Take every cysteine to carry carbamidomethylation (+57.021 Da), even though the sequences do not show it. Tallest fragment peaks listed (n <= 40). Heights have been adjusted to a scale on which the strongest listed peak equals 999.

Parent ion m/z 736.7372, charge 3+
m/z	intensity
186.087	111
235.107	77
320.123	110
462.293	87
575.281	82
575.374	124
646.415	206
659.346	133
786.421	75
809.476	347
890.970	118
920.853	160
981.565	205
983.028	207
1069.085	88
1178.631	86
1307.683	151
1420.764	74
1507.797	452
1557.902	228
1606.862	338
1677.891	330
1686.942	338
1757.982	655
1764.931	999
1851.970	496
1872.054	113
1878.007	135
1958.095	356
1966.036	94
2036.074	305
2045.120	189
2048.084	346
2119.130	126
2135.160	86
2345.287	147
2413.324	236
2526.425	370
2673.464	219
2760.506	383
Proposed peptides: unidentified

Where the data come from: The biological material was derived from Homo sapiens. Sample conditions: material: kidney glomeruli (laser-microdissected, FFPE biopsy); clinical group: membranous nephropathy. Protein cleavage by trypsin. The mass spectrometer used for acquisition was Q Exactive.